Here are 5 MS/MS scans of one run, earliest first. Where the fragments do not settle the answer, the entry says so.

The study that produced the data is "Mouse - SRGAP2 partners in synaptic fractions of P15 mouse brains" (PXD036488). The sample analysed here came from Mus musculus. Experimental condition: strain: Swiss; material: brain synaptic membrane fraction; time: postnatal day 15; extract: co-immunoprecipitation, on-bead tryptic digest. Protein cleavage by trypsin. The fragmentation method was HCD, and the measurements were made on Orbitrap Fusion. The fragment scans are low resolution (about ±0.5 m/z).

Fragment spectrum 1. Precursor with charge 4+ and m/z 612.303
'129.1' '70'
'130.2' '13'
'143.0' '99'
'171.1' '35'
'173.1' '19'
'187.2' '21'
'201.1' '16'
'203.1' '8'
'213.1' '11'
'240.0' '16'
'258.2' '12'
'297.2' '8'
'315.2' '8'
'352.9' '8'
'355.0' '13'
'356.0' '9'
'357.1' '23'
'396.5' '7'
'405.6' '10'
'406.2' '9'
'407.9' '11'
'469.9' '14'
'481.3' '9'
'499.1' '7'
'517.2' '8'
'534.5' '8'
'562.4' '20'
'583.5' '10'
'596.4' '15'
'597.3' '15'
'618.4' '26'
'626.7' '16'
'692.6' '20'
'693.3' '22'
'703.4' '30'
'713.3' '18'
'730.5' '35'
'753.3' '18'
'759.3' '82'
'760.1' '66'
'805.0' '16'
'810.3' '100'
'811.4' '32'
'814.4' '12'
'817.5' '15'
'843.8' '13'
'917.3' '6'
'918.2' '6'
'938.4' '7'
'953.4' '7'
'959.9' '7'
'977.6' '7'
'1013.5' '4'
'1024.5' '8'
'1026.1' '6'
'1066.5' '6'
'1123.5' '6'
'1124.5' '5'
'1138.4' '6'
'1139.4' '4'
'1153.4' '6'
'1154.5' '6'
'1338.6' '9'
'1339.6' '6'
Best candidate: GLSLSRFSW(+31.99)GAEGQKPGFGYGGR
Confidence: fair, 80%
Peak assignments: 810.3 (y8), 143.0 (a2), 759.3 (y21+++), 171.1 (b2), 730.5 (y20+++), 811.4 (y8 isotope), 357.1 (y7++), 562.4 (y11++ or b10++), 713.3 (y7), 240.0 (b3-H2O), 626.7 (y12++), 597.3 (b6-NH3), 596.4 (b6-H2O), 469.9 (y9++), 843.8 (y16++), 258.2 (b3), 405.6 (y8++), 938.4 (y9), 1138.4 (y21++), 917.3 (y17++)

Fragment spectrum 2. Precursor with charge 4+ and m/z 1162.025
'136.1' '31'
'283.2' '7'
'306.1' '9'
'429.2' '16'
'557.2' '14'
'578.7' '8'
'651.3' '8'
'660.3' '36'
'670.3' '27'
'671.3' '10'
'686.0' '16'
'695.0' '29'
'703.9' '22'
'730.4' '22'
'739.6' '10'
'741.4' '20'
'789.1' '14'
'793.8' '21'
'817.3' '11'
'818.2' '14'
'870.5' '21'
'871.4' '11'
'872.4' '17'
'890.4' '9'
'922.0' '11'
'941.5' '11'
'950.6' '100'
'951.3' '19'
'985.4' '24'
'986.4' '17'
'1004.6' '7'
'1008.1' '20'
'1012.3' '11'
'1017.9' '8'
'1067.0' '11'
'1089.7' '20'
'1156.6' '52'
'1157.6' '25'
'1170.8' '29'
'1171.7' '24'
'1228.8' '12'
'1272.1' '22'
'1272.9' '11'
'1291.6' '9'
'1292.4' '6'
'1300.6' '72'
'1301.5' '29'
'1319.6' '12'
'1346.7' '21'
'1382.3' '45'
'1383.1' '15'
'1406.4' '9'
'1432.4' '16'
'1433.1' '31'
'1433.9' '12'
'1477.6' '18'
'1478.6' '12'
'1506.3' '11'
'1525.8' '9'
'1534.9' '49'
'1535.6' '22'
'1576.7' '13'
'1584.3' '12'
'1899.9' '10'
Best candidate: unknown

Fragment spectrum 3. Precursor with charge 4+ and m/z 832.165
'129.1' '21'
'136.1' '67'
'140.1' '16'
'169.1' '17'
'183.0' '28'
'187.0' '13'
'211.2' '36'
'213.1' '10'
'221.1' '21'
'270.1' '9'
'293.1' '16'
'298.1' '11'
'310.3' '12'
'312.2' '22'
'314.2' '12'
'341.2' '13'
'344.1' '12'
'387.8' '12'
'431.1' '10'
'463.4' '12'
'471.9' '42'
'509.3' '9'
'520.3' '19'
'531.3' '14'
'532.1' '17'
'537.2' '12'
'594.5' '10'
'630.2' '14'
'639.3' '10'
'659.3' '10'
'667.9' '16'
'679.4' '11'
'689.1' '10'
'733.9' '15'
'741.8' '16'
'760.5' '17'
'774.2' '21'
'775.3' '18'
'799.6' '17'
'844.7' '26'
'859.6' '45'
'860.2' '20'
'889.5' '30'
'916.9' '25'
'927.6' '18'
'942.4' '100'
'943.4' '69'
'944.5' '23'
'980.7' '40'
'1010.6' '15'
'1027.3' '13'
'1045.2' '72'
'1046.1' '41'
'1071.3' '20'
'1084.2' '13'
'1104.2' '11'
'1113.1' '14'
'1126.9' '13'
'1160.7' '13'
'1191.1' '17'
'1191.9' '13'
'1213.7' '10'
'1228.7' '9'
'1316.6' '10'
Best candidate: VDELKAAYDREESPNLEEYEPNTVASLLK as its M+3 isotope
Confidence: good, 95%
From protein: RalA-binding protein 1 (Ralbp1, Q62172)
Peak assignments: 942.4 (y9), 1045.2 (b18++), 943.4 (y9 isotope), 136.1 (immonium Y), 859.6 (b15++), 471.9 (y9++), 980.7 (b17++), 129.1 (y1-H2O), 1191.1 (b20++), 531.3 (y5), 630.2 (y6), 187.0 (a2 or y3++), 1126.9 (b19++), 344.1 (b3), 639.3 (b6-NH3)

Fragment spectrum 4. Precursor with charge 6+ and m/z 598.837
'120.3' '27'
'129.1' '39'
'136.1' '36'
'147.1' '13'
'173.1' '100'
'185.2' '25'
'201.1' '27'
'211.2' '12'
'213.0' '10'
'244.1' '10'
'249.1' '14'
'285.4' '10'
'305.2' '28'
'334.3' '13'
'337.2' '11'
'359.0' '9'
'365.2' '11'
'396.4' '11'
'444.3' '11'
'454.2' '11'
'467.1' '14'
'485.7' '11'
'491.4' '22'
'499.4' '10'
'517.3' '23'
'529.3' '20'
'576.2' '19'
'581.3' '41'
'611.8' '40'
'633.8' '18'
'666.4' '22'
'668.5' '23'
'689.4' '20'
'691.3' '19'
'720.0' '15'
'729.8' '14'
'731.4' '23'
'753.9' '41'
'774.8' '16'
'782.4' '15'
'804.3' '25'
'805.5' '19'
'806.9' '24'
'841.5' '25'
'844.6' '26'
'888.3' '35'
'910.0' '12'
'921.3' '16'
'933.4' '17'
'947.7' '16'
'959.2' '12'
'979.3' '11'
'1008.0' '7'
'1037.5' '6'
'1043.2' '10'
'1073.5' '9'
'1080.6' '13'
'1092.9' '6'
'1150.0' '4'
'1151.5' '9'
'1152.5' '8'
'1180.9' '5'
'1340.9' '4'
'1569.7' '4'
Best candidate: TVSGVNGPLVILDHVKFPRYAEIVHLTLPDGTK as its M+2 isotope
Confidence: good, 95%
From protein: V-type proton ATPase subunit B, brain isoform (Atp6v1b2, P62814)
Peak assignments: 173.1 (a2), 129.1 (y1-H2O), 136.1 (immonium Y), 888.3 (y23+++), 305.2 (y3), 201.1 (b2), 844.6 (y8), 731.4 (y7), 517.3 (y5), 491.4 (y9++), 774.8 (y20+++), 921.3 (y24+++), 147.1 (y1), 1080.6 (y10), 959.2 (y25+++), 444.3 (b5), 979.3 (y17++), 1043.2 (y18++), 1092.9 (y19++), 1037.5 (b11)

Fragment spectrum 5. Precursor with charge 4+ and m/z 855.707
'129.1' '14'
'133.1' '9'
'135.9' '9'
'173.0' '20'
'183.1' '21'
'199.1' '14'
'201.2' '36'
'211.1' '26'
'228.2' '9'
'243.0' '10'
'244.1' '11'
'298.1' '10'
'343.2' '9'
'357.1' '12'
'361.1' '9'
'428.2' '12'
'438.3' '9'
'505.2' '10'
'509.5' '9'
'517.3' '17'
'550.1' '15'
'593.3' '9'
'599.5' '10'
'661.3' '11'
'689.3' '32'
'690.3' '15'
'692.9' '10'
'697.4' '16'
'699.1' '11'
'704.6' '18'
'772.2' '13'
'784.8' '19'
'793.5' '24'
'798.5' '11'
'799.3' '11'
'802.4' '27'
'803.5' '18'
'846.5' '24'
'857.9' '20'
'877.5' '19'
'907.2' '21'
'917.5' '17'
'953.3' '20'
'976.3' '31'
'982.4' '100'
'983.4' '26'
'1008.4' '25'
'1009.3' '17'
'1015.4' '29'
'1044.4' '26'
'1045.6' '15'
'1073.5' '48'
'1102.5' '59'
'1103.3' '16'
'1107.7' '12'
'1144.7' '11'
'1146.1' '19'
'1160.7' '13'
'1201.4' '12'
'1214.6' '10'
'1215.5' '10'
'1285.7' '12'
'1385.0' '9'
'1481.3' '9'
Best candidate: LSSSVSAMRVLNTGSDVEEAVADALLLGDIRTK as its M+2 isotope
Confidence: good, 95%
From protein: CLIP-associating protein 2 (Clasp2, Q8BRT1)
Peak assignments: 982.4 (y28+++ or b19++), 1102.5 (b22++ or y32+++), 1073.5 (y31+++), 201.2 (b2), 689.3 (y6), 976.3 (y28-H2O+++), 1015.4 (y29+++), 802.4 (y7), 1044.4 (y30+++), 1008.4 (y19++ or b20-H2O++), 183.1 (b2-H2O), 907.2 (y17++), 173.0 (a2), 953.3 (y27+++), 857.9 (y16++), 917.5 (b18++), 517.3 (y4), 690.3 (y6 isotope), 129.1 (y1-H2O), 1285.7 (y12), 357.1 (b4-H2O), 1214.6 (y11), 692.9 (y13++)